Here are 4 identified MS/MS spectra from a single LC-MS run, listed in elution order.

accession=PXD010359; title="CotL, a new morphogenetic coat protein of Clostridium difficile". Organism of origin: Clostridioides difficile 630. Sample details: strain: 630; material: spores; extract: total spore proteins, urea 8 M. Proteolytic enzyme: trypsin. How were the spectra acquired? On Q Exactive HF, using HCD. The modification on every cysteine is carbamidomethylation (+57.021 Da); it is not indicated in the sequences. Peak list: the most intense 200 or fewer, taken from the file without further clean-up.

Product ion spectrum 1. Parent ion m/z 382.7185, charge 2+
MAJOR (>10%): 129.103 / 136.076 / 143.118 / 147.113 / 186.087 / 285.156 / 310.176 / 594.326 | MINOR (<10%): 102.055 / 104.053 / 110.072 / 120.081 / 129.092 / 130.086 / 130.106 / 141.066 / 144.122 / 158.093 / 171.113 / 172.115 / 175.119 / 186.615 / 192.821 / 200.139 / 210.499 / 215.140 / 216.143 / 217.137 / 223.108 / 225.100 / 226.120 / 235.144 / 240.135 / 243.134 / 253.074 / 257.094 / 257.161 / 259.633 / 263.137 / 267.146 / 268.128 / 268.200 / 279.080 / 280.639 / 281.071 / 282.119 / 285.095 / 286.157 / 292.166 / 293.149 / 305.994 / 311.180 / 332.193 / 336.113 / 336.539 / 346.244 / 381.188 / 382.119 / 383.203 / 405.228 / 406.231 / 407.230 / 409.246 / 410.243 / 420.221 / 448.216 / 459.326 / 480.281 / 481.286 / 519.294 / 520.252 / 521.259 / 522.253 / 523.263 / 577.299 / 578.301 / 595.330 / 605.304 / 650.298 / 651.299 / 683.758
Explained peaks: y_1-18 at 129.10; y_1-17 at 130.09; y_1-18+i at 130.11; Imm-Y at 136.08; a_2 at 143.12; a_2+i at 144.12; y_1 at 147.11; internal NA-28 at 158.09; b_2 at 171.11; b_2+i at 172.12; internal NA at 186.09; internal VY-28 at 235.14; a_3 at 257.16; internal VY at 263.14; b_3-18 at 267.15; b_3-17 at 268.13; b_3 at 285.16; b_3+i at 286.16; y_2-18 at 292.17; y_2-17 at 293.15; y_2 at 310.18; y_2+i at 311.18; y_3 at 409.25; internal NAVY at 448.22; y_4 at 480.28; y_4+i at 481.29; y_5-17 at 577.30; y_5-17+i at 578.30; y_5 at 594.33; y_5+i at 595.33
Suggested sequence: GINAVYK 99%
Chemical formula: C35H57N9O10

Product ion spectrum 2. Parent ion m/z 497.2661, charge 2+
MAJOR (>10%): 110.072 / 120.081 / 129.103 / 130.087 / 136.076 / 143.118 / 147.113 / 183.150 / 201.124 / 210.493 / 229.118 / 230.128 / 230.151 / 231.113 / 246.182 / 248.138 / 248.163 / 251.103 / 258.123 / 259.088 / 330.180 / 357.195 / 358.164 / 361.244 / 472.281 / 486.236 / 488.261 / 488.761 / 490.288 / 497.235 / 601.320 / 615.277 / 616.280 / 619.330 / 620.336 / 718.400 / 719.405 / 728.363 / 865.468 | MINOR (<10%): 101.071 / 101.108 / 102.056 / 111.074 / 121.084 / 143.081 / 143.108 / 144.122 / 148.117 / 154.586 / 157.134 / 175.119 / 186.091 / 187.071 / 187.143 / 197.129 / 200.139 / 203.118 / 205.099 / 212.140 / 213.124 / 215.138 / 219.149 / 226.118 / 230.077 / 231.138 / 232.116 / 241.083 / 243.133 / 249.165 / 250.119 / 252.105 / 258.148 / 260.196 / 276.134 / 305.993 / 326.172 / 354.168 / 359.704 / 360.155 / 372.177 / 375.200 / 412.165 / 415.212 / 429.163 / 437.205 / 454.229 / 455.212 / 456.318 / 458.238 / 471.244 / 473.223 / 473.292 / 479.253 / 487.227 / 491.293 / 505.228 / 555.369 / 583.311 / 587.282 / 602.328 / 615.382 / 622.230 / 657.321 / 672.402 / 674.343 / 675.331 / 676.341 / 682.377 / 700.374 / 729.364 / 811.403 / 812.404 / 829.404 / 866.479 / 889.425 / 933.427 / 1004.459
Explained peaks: a_1 at 101.07; Imm-K at 101.11; Imm-E at 102.06; Imm-F at 120.08; Imm-F+i at 121.08; y_1-18 at 129.10; y_1-17 at 130.09; y_1 at 147.11; y_1+i at 148.12; internal IT-28 at 187.14; internal IT-18 at 197.13; internal VE-28 at 201.12; internal IT at 215.14; internal VE at 229.12; y_2-18 at 230.15; y_2-17 at 231.14; internal EI at 243.13; a_2 at 248.14; y_2 at 248.16; y_2+i at 249.17; b_2-18 at 258.12; b_2 at 276.13; internal EEI-18 at 354.17; b_3-18 at 357.20; internal VEE at 358.16; y_6(2+) at 359.70; y_3 at 361.24; internal EEI at 372.18; b_3 at 375.20; internal VEEI at 471.24; y_4-18 at 472.28; internal EEIT at 473.22; b_4-18 at 486.24; prec-18(2+) at 488.26; prec-18(2+)+i at 488.76; y_4 at 490.29; y_4+i at 491.29; internal FVEE at 505.23; y_5-18 at 601.32; y_5-18+i at 602.33; b_5-18 at 615.28; b_5-18+i at 616.28; y_5 at 619.33; y_5+i at 620.34; y_6 at 718.40; y_6+i at 719.41; b_6-18 at 728.36; b_6-18+i at 729.36; b_7-18 at 829.40; y_7 at 865.47; y_7+i at 866.48
Suggested sequence: QFVEEITK 99%
Chemical formula: C45H72N10O15

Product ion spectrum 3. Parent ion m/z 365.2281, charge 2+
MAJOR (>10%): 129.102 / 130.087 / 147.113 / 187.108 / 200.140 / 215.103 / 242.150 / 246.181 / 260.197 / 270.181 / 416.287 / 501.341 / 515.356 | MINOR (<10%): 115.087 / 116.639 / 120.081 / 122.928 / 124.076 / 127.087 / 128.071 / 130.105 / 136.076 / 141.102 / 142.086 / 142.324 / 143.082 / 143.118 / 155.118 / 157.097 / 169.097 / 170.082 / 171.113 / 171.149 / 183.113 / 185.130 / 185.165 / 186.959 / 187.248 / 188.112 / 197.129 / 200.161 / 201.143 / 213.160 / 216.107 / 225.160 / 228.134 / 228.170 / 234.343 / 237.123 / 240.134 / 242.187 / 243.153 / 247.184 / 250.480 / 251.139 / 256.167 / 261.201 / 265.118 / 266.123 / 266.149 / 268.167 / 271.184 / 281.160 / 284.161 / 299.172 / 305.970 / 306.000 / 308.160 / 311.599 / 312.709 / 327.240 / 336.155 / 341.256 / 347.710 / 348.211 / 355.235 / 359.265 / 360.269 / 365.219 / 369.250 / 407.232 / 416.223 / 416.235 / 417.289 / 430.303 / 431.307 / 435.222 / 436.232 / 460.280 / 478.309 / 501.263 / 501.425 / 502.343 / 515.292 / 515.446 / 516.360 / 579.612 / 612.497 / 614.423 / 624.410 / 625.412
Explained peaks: y_1-18 at 129.10; y_1-17 at 130.09; y_1-18+i at 130.11; internal GI-28 at 143.12; y_1 at 147.11; internal VG at 157.10; internal GI at 171.11; internal IV-28 at 185.17; a_2 at 187.11; a_2+i at 188.11; internal IV at 213.16; b_2 at 215.10; b_2+i at 216.11; y_2-18 at 228.17; y_2 at 246.18; y_2+i at 247.18; internal VVG at 256.17; internal VGI at 270.18; internal VGI+i at 271.18; y_3-18 at 341.26; y_3 at 359.27; y_3+i at 360.27; internal VVGI at 369.25; y_4 at 416.29; y_4+i at 417.29; y_5 at 515.36; y_5+i at 516.36; y_6 at 614.42
Suggested sequence: DVVGIVK 99%
Chemical formula: C33H60N8O10

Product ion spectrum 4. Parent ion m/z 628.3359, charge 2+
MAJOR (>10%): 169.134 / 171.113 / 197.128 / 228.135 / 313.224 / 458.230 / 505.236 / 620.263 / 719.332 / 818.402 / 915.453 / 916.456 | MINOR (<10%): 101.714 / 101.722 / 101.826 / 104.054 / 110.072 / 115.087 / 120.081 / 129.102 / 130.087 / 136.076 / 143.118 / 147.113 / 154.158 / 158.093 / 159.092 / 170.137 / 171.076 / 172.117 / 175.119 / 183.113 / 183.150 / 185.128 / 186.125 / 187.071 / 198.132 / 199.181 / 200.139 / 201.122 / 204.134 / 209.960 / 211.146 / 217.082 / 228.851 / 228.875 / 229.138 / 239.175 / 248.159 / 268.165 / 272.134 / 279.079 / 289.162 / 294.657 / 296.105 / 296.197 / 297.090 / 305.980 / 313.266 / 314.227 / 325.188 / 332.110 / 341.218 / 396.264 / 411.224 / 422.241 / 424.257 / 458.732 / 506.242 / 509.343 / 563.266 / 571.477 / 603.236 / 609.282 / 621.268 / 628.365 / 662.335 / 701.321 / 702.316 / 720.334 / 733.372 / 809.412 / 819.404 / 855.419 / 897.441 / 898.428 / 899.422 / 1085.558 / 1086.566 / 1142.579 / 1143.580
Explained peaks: a_2 at 143.12; y_1-17 at 158.09; internal PV-28 at 169.13; internal PV-28+i at 170.14; b_2 at 171.11; b_2+i at 172.12; y_1 at 175.12; internal LP-28 at 183.15; internal PV at 197.13; internal PV+i at 198.13; a_3 at 200.14; internal LP at 211.15; internal SE at 217.08; b_3 at 228.14; b_3+i at 229.14; internal GLP at 268.17; y_2-17 at 272.13; y_2 at 289.16; internal PVV at 296.20; a_4 at 313.22; a_4+i at 314.23; internal GGLP at 325.19; internal DSE at 332.11; b_4 at 341.22; internal PVVD at 411.22; y_8(2+) at 458.23; y_8(2+)+i at 458.73; y_4 at 505.24; y_4+i at 506.24; y_5-17 at 603.24; y_5 at 620.26; y_5+i at 621.27; y_6-18 at 701.32; y_6 at 719.33; y_6+i at 720.33; y_7 at 818.40; y_7+i at 819.40; y_8-18 at 897.44; y_8-17 at 898.43; y_8 at 915.45; y_8+i at 916.46; y_10 at 1085.56; y_10+i at 1086.57; y_11 at 1142.58; y_11+i at 1143.58
Suggested sequence: IGGLPVVDSENR 99%
Chemical formula: C53H90N16O19